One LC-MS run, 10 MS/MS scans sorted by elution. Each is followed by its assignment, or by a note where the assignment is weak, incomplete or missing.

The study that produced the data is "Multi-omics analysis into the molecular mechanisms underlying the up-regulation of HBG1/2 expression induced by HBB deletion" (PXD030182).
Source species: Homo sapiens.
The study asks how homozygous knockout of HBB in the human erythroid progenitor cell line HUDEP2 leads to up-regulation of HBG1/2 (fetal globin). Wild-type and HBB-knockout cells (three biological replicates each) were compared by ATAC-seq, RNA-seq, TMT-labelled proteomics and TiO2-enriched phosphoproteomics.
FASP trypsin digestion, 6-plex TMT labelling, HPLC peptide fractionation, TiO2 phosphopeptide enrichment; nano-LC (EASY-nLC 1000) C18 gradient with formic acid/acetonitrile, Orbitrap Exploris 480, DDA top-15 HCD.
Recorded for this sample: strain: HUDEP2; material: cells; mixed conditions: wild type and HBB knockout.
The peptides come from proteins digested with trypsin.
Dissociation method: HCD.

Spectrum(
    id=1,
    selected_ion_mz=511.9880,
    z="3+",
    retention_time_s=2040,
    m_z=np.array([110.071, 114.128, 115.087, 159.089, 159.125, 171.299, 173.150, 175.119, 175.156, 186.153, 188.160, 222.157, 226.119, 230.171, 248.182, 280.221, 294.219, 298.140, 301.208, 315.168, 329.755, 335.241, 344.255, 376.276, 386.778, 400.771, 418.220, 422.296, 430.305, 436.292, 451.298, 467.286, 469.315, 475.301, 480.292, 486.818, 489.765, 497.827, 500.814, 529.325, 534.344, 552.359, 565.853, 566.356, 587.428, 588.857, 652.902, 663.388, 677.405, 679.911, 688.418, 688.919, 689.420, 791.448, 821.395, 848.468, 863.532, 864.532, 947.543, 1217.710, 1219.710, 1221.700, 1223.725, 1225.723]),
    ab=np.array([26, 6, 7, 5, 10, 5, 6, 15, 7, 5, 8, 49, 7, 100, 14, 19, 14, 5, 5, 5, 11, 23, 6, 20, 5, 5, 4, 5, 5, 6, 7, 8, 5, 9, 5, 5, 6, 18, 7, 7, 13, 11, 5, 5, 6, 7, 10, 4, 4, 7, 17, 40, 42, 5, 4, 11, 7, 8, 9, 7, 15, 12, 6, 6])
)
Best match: [TMT6plex]-K[TMT6plex]VNTEQK[TMT6plex]
ID confidence: strong
Lower-ranked matches: none
Fragment ions: y1 376.28; y5 848.47; y6 947.54; b1 587.43; b1^2+ 294.22; b3^2+ 400.77; b4^2+ 451.30; b2-17^2+ 335.24; intact tag 230.17

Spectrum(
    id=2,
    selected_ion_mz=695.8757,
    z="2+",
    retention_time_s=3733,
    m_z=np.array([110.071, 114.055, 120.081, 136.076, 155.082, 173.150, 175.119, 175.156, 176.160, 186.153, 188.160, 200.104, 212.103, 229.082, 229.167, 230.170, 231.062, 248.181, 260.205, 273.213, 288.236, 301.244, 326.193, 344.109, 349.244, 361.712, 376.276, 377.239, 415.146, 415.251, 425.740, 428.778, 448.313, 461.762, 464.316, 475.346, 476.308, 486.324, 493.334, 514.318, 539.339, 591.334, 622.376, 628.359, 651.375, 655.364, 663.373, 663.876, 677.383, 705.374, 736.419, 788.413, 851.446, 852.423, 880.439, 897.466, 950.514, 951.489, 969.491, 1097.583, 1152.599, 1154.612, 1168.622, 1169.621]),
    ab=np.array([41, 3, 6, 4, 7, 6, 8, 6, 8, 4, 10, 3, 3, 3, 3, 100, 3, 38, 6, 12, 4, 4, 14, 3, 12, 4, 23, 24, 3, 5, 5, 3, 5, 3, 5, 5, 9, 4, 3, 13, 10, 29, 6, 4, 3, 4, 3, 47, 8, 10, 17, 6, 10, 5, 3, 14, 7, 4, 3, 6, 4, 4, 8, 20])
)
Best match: [TMT6plex]-FVDNM[Oxidation]YK[TMT6plex]
ID confidence: very strong
Lower-ranked matches: none
Fragment ions: y1 376.28; y2 539.34; b1 377.24; b2 476.31; b3 591.33; b4 705.37; y3-64 622.38; y4-64 736.42; y5-64 851.45; y6-64 950.51; b5-64 788.41; a1 349.24; a2 448.31; a4 677.38; parent-64^2+ 663.88; Imm-F 120.08; Imm-Y 136.08; intact tag 230.17

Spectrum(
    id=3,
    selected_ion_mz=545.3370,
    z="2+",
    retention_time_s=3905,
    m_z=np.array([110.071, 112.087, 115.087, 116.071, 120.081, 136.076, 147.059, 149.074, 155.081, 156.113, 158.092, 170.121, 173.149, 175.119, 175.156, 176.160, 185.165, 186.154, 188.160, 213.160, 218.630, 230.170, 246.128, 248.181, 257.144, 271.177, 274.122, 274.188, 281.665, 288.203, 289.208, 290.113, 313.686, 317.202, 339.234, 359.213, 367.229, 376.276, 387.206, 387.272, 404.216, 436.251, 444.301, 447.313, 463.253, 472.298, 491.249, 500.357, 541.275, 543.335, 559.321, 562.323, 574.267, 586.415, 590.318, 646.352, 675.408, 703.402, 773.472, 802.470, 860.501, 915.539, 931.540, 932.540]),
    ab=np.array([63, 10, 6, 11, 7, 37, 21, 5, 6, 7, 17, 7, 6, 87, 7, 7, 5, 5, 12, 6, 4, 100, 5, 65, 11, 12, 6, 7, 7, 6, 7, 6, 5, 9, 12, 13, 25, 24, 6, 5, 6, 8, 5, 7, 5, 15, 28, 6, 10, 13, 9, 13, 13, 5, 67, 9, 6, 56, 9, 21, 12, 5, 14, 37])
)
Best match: [+229.1629]-SC[+71.0371]VIVLR
ID confidence: weak
Lower-ranked matches: [+229.1629]-SC[+71.0371]VIVIR - very weak
The I/L forms fit the peaks equally well.
Fragment ions for the first candidate: y1 175.12; y2 288.20; y3 387.27; y4 500.36; y6 773.47; b1 317.20; b2 491.25; b3 590.32; b4 703.40; b5 802.47; y1-17 158.09; y2-17 271.18; a1 289.21; a2 463.25; a3 562.32; a4 675.41; internal-C[+71.0371]VI 387.21; Imm-R-17 112.09; intact tag 230.17

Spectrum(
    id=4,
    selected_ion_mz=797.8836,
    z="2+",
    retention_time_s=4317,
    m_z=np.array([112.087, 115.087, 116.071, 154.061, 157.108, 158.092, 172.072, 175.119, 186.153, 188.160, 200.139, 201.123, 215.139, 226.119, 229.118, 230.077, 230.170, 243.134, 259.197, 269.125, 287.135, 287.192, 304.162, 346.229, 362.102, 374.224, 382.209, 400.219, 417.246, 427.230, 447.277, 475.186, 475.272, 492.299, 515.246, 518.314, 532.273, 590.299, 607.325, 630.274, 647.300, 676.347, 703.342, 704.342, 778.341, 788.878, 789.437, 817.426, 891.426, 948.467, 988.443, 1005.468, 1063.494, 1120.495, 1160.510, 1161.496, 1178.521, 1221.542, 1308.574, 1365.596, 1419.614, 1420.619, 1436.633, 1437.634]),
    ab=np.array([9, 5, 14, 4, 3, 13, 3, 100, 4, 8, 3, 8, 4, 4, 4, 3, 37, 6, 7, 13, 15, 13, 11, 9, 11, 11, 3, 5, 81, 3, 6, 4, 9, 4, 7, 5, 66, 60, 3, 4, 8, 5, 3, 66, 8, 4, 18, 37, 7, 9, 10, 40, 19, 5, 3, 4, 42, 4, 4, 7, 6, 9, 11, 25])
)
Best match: [TMT6plex]-GSTDNLMDDIER
ID confidence: very strong
Lower-ranked matches: none
Fragment ions: y1 175.12; y2 304.16; y3 417.25; y4 532.27; y5 647.30; y6 778.34; y7 891.43; y8 1005.47; y9 1120.50; y10 1221.54; y11 1308.57; b1 287.19; b2 374.22; b3 475.27; b4 590.30; b5 704.34; b6 817.43; b7 948.47; b8 1063.49; b9 1178.52; y1-18 157.11; y1-17 158.09; y2-17 287.14; y3-17 400.22; y4-17 515.25; y5-17 630.27; y8-17 988.44; b9-18 1160.51; b9-17 1161.50; a1 259.20; a2 346.23; a3 447.28; a5 676.35; parent-18^2+ 788.88; internal-DI-28 201.12; internal-IE-28 215.14; internal-DI 229.12; internal-DN 230.08; internal-IE 243.13; internal-MDD 362.10; internal-LMDD 475.19; Imm-R-17 112.09; intact tag 230.17

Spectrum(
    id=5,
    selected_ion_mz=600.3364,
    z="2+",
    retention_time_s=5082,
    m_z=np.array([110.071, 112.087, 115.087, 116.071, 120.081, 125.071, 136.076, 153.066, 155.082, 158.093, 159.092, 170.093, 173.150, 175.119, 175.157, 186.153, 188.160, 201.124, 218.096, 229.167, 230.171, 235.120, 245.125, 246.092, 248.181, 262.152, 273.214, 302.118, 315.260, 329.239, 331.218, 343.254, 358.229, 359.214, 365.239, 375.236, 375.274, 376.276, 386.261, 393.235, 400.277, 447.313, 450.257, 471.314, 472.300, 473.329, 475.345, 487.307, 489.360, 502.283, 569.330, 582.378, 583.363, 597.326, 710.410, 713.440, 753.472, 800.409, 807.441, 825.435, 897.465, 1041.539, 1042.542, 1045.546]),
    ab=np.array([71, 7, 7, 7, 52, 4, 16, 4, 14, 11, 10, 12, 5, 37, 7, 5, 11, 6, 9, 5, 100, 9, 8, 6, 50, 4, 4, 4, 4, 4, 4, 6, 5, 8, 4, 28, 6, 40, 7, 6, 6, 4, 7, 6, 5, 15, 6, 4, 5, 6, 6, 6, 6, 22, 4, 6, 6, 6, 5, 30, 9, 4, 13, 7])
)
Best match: [TMT6plex]-YGFIDLSR
ID confidence: very strong
Lower-ranked matches: none
Fragment ions: y1 175.12; y2 262.15; y3 375.24; y7 807.44; b1 393.24; b2 450.26; b3 597.33; b4 710.41; b5 825.44; y1-17 158.09; y2-17 245.13; a1 365.24; a3 569.33; Imm-R-17 112.09; Imm-F 120.08; Imm-Y 136.08; intact tag 230.17

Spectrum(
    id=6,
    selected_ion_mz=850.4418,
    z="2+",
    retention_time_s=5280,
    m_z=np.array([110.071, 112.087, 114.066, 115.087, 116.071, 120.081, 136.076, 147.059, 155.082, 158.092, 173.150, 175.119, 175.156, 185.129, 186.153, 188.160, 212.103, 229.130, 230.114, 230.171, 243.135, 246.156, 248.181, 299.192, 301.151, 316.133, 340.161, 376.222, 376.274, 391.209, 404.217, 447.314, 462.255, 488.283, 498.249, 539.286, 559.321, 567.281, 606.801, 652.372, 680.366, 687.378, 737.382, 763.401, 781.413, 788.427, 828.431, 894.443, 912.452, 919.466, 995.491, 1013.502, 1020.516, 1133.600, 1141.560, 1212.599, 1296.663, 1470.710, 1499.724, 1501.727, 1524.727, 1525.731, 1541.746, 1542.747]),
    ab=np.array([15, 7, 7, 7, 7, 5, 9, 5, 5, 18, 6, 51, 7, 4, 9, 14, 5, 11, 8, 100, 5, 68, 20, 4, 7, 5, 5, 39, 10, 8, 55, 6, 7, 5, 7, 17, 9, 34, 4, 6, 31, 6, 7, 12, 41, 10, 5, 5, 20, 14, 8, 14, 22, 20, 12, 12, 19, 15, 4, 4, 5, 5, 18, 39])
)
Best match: [+229.1629]-C[+71.0371]YLTMTQALEAR
ID confidence: strong
Lower-ranked matches: none
Fragment ions: y1 175.12; y2 246.16; y4 488.28; y5 559.32; y6 687.38; y7 788.43; y8 919.47; y9 1020.52; y10 1133.60; y11 1296.66; b1 404.22; b2 567.28; b3 680.37; b4 781.41; b5 912.45; b6 1013.50; b7 1141.56; b8 1212.60; y1-17 158.09; y2-17 229.13; b4-18 763.40; b5-18 894.44; b6-18 995.49; a1 376.22; a2 539.29; a3 652.37; internal-AL 185.13; internal-TQ-18 212.10; internal-TQ 230.11; internal-LE 243.14; internal-TQA 301.15; Imm-R-17 112.09; Imm-Y 136.08; intact tag 230.17

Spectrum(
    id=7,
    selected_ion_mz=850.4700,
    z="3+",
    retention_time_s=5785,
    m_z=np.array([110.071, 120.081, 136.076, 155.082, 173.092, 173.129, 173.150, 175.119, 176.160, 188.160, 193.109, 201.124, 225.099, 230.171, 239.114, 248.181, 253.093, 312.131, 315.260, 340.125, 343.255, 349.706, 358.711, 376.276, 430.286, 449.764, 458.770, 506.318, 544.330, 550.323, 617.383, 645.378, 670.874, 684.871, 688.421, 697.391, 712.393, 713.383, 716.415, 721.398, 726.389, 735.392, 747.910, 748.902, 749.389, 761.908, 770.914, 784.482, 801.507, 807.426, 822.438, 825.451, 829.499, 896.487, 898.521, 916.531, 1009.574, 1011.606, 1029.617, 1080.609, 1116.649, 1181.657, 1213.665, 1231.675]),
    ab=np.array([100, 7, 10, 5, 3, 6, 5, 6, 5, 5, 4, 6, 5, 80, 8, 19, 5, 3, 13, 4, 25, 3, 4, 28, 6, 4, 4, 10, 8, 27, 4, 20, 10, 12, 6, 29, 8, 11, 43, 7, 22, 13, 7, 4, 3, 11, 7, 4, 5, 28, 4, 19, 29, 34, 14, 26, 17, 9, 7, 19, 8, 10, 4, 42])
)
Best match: [+229.1629]-ISNTAISISDHTALAQFC[+71.0371]K[+229.1629]
ID confidence: strong
Lower-ranked matches: none
Fragment ions: y1 376.28; y2 550.32; y3 697.39; y4 825.45; y5 896.49; y6 1009.57; y7 1080.61; y8 1181.66; b1 343.26; b2 430.29; b3 544.33; b4 645.38; b5 716.42; b6 829.50; b7 916.53; b8 1029.62; b9 1116.65; b10 1231.68; b11^2+ 684.87; b12^2+ 735.39; b13^2+ 770.91; b7-18 898.52; b8-18 1011.61; b10-18 1213.67; b12-18^2+ 726.39; b13-18^2+ 761.91; a1 315.26; a4 617.38; a5 688.42; a6 801.51; internal-TA-18 155.08; internal-TA 173.09; internal-IS-28 173.13; internal-IS 201.12; internal-DH-28 225.10; internal-HT 239.11; internal-DH 253.09; internal-SDH 340.13; Imm-H 110.07; Imm-F 120.08; intact tag 230.17

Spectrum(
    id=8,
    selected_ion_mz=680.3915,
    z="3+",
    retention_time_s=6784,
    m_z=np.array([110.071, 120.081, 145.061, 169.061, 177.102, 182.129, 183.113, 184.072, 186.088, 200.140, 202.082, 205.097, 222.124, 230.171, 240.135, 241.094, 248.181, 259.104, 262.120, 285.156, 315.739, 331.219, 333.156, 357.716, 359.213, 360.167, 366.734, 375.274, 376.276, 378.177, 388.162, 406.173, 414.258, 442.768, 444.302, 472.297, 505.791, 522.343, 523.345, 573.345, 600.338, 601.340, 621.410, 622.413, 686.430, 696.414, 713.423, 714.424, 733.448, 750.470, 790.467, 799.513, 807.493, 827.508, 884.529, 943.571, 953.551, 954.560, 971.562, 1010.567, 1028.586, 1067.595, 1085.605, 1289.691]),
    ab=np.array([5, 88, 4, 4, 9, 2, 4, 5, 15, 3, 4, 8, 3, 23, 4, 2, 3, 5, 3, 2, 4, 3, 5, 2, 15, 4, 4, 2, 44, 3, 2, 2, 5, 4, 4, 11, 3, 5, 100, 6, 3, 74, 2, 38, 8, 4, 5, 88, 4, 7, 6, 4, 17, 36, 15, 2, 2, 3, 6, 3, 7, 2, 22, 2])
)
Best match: [TMT6plex]-EIELIGSGGFGQVFK[TMT6plex]
ID confidence: very strong
Lower-ranked matches: none
Fragment ions: y1 376.28; y2 523.35; y3 622.41; y4 750.47; y5 807.49; y6 954.56; b1 359.21; b2 472.30; b3 601.34; b4 714.42; b5 827.51; b6 884.53; b7 971.56; b8 1028.59; b9 1085.61; b11 1289.69; y4-17 733.45; y5-17 790.47; b4-18 696.41; b7-18 953.55; b8-18 1010.57; b9-18 1067.60; a1 331.22; a2 444.30; a3 573.35; a4 686.43; a5 799.51; a7 943.57; internal-GS 145.06; internal-GF-28 177.10; internal-GSG-18 184.07; internal-GQ 186.09; internal-GSG 202.08; internal-GF 205.10; internal-GSGG 259.10; internal-GGF 262.12; internal-GQV 285.16; internal-FGQ 333.16; Imm-F 120.08; intact tag 230.17

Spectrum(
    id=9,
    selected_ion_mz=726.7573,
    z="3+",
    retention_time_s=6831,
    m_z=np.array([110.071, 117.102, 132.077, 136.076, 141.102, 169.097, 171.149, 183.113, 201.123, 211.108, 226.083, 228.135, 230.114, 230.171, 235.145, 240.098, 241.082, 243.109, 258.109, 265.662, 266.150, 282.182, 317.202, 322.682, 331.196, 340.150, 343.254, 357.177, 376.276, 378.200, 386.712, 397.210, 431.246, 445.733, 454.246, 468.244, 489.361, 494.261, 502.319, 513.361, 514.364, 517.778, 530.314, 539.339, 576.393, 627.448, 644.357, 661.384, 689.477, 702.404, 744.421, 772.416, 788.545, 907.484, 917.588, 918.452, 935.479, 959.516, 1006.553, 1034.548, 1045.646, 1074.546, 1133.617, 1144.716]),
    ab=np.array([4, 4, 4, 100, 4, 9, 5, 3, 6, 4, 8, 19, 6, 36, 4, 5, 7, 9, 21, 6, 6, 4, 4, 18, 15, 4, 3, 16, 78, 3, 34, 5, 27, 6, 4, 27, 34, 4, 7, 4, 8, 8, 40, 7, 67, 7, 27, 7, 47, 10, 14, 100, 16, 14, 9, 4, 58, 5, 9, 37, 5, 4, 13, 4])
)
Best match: [TMT6plex]-SGGVNQYVVQEVLSIK[TMT6plex]
ID confidence: very strong
Lower-ranked matches: none
Fragment ions: y1 376.28; y2 489.36; y3 576.39; y4 689.48; y5 788.55; y6 917.59; y7 1045.65; y8 1144.72; b1 317.20; b3 431.25; b4 530.31; b5 644.36; b6 772.42; b7 935.48; b8 1034.55; b9 1133.62; b7-17 918.45; a4 502.32; a6 744.42; a7 907.48; a8 1006.55; internal-LS-18 183.11; internal-LS 201.12; internal-VQ 228.14; internal-QE-28 230.11; internal-QE-18 240.10; internal-NQ 243.11; internal-QE 258.11; internal-VQE 357.18; Imm-Y 136.08; intact tag 230.17

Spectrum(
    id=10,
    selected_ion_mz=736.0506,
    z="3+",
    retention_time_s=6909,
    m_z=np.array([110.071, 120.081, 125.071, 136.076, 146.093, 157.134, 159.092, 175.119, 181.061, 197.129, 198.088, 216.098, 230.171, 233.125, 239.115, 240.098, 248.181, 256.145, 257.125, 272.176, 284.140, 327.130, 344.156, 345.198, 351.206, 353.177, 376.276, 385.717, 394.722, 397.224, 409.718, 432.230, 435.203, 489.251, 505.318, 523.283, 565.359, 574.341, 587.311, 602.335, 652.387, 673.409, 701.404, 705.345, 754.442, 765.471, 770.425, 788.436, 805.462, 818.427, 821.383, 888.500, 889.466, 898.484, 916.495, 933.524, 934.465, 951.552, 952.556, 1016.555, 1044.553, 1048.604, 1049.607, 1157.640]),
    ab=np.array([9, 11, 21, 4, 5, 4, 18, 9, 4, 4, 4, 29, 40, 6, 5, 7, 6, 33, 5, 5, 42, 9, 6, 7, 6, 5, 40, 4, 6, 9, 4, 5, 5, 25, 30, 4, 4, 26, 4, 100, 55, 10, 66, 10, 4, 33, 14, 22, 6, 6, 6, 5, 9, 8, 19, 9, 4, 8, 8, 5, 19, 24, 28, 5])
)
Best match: [TMT6plex]-QM[Oxidation]AEIAVNAVLTVADMER
ID confidence: strong
Lower-ranked matches: none
Fragment ions: y1 175.12; y3 435.20; y7 821.38; y8 934.47; b4 705.35; b5 818.43; b6 889.47; intact tag 230.17